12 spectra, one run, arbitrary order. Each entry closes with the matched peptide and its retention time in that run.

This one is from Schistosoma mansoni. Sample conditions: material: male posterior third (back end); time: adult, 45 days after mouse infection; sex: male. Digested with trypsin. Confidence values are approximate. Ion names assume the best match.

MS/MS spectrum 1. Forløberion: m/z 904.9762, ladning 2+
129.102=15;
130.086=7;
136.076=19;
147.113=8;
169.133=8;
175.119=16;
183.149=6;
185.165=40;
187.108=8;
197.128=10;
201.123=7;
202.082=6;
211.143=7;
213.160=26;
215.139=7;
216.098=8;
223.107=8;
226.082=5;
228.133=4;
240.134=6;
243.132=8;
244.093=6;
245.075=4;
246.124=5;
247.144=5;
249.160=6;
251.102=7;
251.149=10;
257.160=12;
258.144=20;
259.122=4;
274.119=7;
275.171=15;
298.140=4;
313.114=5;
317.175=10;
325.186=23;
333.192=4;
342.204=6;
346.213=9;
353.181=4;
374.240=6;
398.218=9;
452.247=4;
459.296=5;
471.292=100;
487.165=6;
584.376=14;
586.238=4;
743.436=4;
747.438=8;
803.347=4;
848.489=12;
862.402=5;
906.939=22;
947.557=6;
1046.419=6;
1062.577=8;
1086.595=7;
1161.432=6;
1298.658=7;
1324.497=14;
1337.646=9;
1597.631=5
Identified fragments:
147.113	y1 +K
275.171	y2 +Q
374.240	y3 +V
471.292	y4 +P
584.376	y5 +L
747.438	y6 +Y
848.489	y7 +T
947.557	y8 +V
1062.577	y9 +D
213.160	b2 +VL
342.204	b3 +E
129.102	y1-H2O
130.086	y1-NH3
257.160	y2-H2O
258.144	y2-NH3
185.165	a2
169.133	PV-CO internal
183.149	LP-CO internal
197.128	PV internal
201.123	VT internal
202.082	NS internal
211.143	LP internal
215.139	LE-CO internal
216.098	EN-CO internal
226.082	EN-H2O internal
228.133	VQ internal
243.132	LE internal
244.093	EN internal
325.186	PVQ internal
136.076	imm Y
Best match: VLENSGFDVTYLPVQK
Posterior probability: 99%
Eluted at 129.5 min

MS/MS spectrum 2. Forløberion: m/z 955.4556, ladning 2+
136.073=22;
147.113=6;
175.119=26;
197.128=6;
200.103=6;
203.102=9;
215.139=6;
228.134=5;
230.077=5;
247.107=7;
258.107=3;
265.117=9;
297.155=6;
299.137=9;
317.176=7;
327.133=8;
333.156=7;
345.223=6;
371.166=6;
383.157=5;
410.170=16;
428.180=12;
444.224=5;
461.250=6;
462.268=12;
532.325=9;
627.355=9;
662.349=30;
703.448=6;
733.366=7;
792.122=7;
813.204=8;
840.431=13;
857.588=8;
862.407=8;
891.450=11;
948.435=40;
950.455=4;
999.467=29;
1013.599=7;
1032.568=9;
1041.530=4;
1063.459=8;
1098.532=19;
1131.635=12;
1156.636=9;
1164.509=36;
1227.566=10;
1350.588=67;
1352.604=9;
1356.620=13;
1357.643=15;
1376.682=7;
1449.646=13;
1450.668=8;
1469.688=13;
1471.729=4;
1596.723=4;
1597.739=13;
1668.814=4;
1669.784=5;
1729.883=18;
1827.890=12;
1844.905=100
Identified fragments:
175.119	y1 +R
462.268	y4 +SIS
662.349	y6 +AE
948.435	y9 +GND
1063.459	y10 +D
1164.509	y11 +T
1350.588	y12 +W
1449.646	y13 +V
1596.723	y14 +F
461.250	b4
297.155	b3-NH3
444.224	b4-NH3
333.156	GQF internal
Best match: KGQFVWTDGNDAESISR
Posterior probability: 99%
Eluted at 81.1 min

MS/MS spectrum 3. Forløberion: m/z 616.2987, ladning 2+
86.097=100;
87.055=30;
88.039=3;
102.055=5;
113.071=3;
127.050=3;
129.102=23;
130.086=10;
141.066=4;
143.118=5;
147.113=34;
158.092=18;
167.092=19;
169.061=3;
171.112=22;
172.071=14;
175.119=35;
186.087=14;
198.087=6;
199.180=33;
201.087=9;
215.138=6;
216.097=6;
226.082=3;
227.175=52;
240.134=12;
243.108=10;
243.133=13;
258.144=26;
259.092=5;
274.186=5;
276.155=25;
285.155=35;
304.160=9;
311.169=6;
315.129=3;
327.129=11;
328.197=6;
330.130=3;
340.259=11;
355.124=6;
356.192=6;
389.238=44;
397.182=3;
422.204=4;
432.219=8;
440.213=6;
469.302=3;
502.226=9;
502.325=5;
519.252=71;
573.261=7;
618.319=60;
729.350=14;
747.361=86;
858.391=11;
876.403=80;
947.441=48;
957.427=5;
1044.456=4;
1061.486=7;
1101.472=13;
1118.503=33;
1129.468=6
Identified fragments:
175.119	y1 +R
304.160	y2 +E
432.219	y3 +Q
519.252	y4 +S
618.319	y5 +V
747.361	y6 +E
876.403	y7 +E
947.441	y8 +A
1061.486	y9 +N
1118.503	y10 +G
171.112	b2 +LG
285.155	b3 +N
356.192	b4 +A
158.092	y1-NH3
502.226	y4-NH3
729.350	y6-H2O
858.391	y7-H2O
1044.456	y9-NH3
1101.472	y10-NH3
143.118	a2
328.197	a4
172.071	GN internal
186.087	NA internal
198.087	SQ-H2O internal
201.087	AE internal
216.097	SQ internal
243.108	GNA internal
259.092	EE internal
315.129	NAE internal
330.130	AEE internal
86.097	imm L/I
87.055	imm N
102.055	imm E
Best match: LGNAEEVSQER
Posterior probability: 99%
Eluted at 24.7 min

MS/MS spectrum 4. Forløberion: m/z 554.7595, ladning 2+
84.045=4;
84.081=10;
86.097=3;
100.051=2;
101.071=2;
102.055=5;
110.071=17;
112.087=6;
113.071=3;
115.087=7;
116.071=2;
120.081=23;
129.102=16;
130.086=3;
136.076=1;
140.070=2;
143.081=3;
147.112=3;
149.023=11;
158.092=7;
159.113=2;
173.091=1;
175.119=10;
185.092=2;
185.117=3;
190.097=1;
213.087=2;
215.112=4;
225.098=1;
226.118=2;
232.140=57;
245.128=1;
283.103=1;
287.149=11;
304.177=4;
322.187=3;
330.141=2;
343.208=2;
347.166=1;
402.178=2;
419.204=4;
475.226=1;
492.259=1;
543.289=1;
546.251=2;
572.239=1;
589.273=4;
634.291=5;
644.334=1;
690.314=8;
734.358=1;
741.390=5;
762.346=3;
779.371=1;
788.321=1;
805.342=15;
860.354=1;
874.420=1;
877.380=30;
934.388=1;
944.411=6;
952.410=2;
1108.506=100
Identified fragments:
175.119	y1 +R
232.140	y2 +G
347.166	y3 +D
475.226	y4 +Q
589.273	y5 +N
690.314	y6 +T
805.342	y7 +D
304.177	b2 +FR
419.204	b3 +D
634.291	b5 +TN
762.346	b6 +Q
877.380	b7 +D
158.092	y1-NH3
215.112	y2-NH3
330.141	y3-NH3
572.239	y5-NH3
788.321	y7-NH3
944.411	y8-NH3
287.149	b2-NH3
402.178	b3-NH3
860.354	b7-NH3
734.358	a6
546.251	parent-NH3++
1108.506	parent
84.045	imm Q-NH3
101.071	imm Q
112.087	imm R-NH3
120.081	imm F
Best match: FRDTNQDGR
Posterior probability: 99%
Eluted at 12.4 min

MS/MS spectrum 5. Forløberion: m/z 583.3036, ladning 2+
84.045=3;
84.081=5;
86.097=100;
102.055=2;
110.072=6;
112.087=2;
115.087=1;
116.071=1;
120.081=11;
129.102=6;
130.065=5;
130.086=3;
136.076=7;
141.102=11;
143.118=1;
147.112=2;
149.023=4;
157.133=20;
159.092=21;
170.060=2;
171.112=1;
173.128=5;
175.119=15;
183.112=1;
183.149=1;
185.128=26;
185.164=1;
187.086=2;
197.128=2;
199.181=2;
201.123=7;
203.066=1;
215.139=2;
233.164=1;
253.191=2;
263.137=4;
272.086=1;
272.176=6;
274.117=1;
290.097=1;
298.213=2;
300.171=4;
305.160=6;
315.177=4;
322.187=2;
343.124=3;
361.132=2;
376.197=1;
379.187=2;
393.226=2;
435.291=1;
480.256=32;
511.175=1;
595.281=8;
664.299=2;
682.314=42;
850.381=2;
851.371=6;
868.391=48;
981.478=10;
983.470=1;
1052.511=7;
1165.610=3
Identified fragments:
175.119	y1 +R
322.187	y2 +F
393.226	y3 +A
480.256	y4 +S
595.281	y5 +D
682.314	y6 +S
868.391	y7 +W
981.478	y8 +I
1052.511	y9 +A
185.128	b2 +LA
298.213	b3 +I
305.160	y2-NH3
376.197	y3-NH3
664.299	y6-H2O
850.381	y7-H2O
851.371	y7-NH3
157.133	a2
203.066	SD internal
272.086	SDS-H2O internal
272.176	IW-CO internal
274.117	WS internal
290.097	SDS internal
300.171	IW internal
361.132	SDSA internal
86.097	imm L/I
112.087	imm R-NH3
120.081	imm F
159.092	imm W
Best match: LAIWSDSAFR
Posterior probability: 99%
Eluted at 115.2 min

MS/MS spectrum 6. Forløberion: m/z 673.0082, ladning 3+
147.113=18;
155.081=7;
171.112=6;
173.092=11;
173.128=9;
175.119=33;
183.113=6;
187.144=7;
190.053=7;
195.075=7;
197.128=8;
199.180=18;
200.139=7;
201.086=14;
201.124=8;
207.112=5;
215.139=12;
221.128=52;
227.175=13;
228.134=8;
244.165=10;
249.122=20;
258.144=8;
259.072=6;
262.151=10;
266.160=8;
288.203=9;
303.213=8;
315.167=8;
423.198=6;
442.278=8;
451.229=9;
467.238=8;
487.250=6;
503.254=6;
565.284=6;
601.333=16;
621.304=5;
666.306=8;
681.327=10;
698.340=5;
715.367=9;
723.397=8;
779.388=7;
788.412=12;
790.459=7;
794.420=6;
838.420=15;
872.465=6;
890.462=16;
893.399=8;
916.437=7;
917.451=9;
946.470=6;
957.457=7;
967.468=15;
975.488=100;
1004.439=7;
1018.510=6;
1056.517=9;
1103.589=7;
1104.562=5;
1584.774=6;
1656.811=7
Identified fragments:
175.119	y1 +R
262.151	y2 +S
601.333	y5 +PIE
715.367	y6 +N
975.488	y8 +PY
1103.589	y9 +K
1584.774	y13
249.122	b2 +TF
487.250	y4-NH3
698.340	y6-NH3
221.128	a2
Best match: TFLATQDHKPYNPIESR
Posterior probability: 99%
Eluted at 70.2 min

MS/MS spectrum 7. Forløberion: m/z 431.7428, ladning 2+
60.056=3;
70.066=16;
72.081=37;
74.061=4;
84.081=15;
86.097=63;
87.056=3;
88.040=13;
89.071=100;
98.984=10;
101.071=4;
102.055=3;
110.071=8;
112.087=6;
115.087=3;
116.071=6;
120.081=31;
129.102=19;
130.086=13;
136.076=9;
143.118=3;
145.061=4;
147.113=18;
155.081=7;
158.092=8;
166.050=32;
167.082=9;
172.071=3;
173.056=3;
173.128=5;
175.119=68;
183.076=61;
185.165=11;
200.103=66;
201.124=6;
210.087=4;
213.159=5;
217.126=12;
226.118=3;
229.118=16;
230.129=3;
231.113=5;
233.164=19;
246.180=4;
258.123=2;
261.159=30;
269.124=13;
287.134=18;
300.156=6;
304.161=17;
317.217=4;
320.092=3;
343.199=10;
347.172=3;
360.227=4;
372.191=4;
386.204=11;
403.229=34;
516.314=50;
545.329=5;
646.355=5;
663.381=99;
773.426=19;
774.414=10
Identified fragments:
175.119	y1 +R
304.161	y2 +E
403.229	y3 +V
516.314	y4 +L
663.381	y5 +F
200.103	b2 +AQ
347.172	b3 +F
158.092	y1-NH3
287.134	y2-NH3
386.204	y3-NH3
646.355	y5-NH3
773.426	y6-H2O
774.414	y6-NH3
183.076	b2-NH3
185.165	LV-CO internal
201.124	VE-CO internal
213.159	LV internal
229.118	VE internal
233.164	FL-CO internal
261.159	FL internal
360.227	FLV internal
72.081	imm V
86.097	imm L/I
101.071	imm Q
102.055	imm E
112.087	imm R-NH3
120.081	imm F
Best match: AQFLVER
Posterior probability: 99%
Eluted at 42.6 min

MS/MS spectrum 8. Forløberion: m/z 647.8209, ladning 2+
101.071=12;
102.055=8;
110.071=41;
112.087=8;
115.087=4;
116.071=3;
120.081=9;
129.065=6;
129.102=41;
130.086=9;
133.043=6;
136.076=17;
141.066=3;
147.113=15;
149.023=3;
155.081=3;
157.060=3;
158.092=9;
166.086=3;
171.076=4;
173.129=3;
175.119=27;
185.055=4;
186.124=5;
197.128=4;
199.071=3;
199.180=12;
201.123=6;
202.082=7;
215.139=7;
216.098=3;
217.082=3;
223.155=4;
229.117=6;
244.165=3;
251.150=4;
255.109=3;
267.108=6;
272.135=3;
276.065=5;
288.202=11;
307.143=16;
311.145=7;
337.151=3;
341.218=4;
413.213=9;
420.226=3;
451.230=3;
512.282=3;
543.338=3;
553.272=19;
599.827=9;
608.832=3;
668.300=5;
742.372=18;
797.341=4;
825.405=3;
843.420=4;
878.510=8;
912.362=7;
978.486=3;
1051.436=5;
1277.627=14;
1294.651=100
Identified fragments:
175.119	y1 +R
553.272	y4 +TYN
668.300	y5 +D
797.341	y6 +E
912.362	y7 +D
742.372	b6
843.420	b7 +T
158.092	y1-NH3
272.135	y2-NH3
1051.436	y8-NH3
825.405	b7-H2O
199.180	a2
102.055	imm E
112.087	imm R-NH3
136.076	imm Y
Best match: IIRDEDTYNR
Posterior probability: 99%
Eluted at 20.8 min

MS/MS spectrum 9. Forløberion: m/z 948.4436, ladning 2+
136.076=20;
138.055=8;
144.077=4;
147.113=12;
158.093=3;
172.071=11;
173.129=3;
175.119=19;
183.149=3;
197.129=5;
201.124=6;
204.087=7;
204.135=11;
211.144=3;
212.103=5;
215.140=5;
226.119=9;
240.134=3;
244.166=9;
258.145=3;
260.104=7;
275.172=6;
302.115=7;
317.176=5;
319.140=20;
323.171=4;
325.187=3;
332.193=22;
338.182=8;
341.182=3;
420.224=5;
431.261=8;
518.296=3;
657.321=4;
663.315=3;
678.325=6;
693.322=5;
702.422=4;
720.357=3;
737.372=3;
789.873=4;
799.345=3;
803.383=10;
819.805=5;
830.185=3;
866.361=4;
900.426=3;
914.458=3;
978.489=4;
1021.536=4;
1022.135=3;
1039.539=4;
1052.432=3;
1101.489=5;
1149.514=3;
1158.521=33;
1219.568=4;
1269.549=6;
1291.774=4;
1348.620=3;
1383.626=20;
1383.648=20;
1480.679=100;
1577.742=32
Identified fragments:
147.113	y1 +K
204.135	y2 +G
275.172	y3 +A
332.193	y4 +G
431.261	y5 +V
518.296	y6 +S
678.325	y7 +C(+57.02)
1101.489	y10 +PYY
1158.521	y11 +G
1383.626	y13 +PQ
1480.679	y14 +P
1577.742	y15 +P
172.071	b2 +NG
319.140	b3 +F
258.145	y3-NH3
1269.549	y12-NH3
302.115	b3-NH3
720.357	b7-H2O
144.077	a2
226.119	PQ internal
323.171	PPQ internal
420.224	PPPQ internal
136.076	imm Y
Best match: NGFPPPQGPYYC(+57.02)SVGAGK
Posterior probability: 99%
Eluted at 94.6 min

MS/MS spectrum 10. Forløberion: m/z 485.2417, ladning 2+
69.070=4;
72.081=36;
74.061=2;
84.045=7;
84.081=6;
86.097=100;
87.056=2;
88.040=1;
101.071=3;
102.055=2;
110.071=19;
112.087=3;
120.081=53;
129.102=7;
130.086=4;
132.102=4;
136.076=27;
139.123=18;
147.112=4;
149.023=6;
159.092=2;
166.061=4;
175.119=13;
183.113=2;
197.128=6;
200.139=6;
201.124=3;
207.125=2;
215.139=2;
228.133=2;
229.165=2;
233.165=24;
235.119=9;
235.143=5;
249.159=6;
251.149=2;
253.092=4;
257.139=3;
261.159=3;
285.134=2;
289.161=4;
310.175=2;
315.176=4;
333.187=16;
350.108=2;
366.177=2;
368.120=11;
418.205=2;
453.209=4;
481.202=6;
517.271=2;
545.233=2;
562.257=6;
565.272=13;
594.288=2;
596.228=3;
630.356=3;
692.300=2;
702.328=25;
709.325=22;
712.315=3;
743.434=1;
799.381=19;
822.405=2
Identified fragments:
175.119	y1 +R
333.187	y3 +GT
562.257	y5 +ND
709.325	y6 +F
822.405	y7 +I
261.159	b2 +FI
315.176	y3-H2O
545.233	y5-NH3
692.300	y6-NH3
233.165	a2
74.061	imm T
86.097	imm L/I
87.056	imm N
88.040	imm D
112.087	imm R-NH3
120.081	imm F
Best match: FIFNDGTR
Posterior probability: 99%
Eluted at 62.6 min

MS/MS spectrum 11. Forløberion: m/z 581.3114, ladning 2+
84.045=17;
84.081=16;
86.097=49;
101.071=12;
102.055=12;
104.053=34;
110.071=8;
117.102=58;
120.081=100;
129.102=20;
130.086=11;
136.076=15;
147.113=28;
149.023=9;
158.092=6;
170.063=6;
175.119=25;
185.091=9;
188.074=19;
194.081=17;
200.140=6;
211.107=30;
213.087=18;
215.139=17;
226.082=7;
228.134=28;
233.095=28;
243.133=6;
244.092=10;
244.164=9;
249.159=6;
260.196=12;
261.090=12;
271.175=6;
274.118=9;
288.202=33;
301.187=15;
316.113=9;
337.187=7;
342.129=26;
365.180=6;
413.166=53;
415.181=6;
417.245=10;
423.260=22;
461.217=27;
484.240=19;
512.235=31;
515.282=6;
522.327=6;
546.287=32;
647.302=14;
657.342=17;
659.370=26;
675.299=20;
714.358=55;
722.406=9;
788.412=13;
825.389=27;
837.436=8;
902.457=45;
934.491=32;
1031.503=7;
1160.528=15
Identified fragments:
147.113	y1 +K
260.196	y2 +I
423.260	y3 +Y
522.327	y4 +V
722.406	y6 +EA
837.436	y7 +D
934.491	y8 +P
228.134	b2 +VQ
129.102	y1-H2O
130.086	y1-NH3
211.107	b2-NH3
200.140	a2
316.113	DEA internal
342.129	PDE internal
413.166	PDEA internal
415.181	DEAV internal
512.235	PDEAV internal
675.299	PDEAVY internal
84.045	imm E-H2O
84.081	imm K-NH3
86.097	imm L/I
101.071	imm Q
102.055	imm E
136.076	imm Y
Best match: VQPDEAVYIK
Posterior probability: 99%
Eluted at 56.0 min

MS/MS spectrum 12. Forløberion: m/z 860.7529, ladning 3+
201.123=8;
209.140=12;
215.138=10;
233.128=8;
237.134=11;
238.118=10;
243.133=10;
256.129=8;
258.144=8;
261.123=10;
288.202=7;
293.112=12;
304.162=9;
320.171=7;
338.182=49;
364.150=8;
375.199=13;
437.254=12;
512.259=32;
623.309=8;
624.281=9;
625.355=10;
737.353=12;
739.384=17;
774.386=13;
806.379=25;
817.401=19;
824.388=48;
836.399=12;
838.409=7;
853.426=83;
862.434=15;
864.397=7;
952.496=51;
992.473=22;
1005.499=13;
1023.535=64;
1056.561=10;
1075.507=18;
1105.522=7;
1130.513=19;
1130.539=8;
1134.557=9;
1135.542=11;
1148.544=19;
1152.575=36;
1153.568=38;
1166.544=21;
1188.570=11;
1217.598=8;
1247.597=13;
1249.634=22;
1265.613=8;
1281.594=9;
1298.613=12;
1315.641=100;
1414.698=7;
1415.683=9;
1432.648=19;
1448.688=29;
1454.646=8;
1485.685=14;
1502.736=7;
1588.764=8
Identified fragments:
304.162	y2 +ER
375.199	y3 +A
512.259	y4 +H
739.384	y6 +NL
853.426	y7 +N
952.496	y8 +V
1023.535	y9 +A
1152.575	y10 +E
1315.641	y11 +Y
1414.698	y12 +V
1588.764	y14 +SS
201.123	b2 +TV
338.182	b3 +H
437.254	b4 +V
623.309	b6 +GE
737.353	b7 +N
824.388	b8 +S
992.473	b10 +PA
1166.544	b12 +SS
1265.613	b13 +V
836.399	y7-NH3
1134.557	y10-H2O
1135.542	y10-NH3
1298.613	y11-NH3
320.171	b3-H2O
806.379	b8-H2O
1148.544	b12-H2O
1247.597	b13-H2O
1130.539	b22-NH3++
209.140	VH-CO internal
237.134	VH internal
238.118	SPA-H2O internal
256.129	SPA internal
293.112	YE internal
364.150	YEA internal
1153.568	y10 M+1
Best match: TVHVGENSPASSVYEAVNNLHAER
Posterior probability: 99%
Eluted at 104.5 min